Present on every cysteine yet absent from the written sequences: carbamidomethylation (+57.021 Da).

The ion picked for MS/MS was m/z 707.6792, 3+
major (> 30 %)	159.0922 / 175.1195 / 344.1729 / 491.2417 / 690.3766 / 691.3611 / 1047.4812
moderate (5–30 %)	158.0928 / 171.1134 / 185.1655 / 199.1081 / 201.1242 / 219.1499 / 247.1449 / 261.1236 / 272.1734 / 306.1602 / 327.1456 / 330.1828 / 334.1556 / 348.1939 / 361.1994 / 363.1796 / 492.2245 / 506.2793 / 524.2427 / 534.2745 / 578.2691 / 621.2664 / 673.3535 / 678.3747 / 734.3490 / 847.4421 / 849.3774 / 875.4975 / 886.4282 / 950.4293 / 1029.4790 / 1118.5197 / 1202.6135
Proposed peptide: FVVDLQDSVAPTDIEEGMR (secure)
Mods: none | Elemental formula: C91H145N23O33S | Monoisotopic mass: 2120.0096 Da | Cleavages seen: 11 of 18 | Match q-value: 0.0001 | Source protein: 26S proteasome regulatory subunit 7 (101744256, A0A8R1WIX3) | Residues: 122-140
Peak labels:
mz,ion
158.0928,y1-NH3
171.1134,internal-VA
175.1195,y1
199.1081,internal-PT
219.1499,a2
247.1449,b2
306.1602,y2
363.1796,y3
492.2245,y4
524.2427,y9²⁺
621.2664,y5
734.3490,y6
849.3774,y7
886.4282,b8-H2O
950.4293,y8
1029.4790,y9-H2O
1047.4812,y9
1118.5197,y10

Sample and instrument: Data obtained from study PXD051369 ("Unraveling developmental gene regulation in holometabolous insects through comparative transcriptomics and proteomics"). Sample species: Bombyx mori. Developmental time course of the silkworm Bombyx mori covering egg, larval, pupal and adult stages, profiled by paired proteomics and 3' RNA-seq from the same whole-animal samples. Five pooled replicates per timepoint were measured by label-free single-shot proteomics to characterise stage-specific protein dynamics and compare them with transcripts and with Drosophila melanogaster. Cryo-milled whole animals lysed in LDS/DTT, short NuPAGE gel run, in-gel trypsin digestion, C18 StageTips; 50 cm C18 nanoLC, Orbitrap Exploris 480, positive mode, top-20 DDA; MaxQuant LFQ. Sample conditions: material: whole animal; time: pupa, day 3 post-pupation; stage: pupa. Proteins were subjected to digestion with trypsin. Instrument: Orbitrap Exploris 480 (fragmentation by HCD).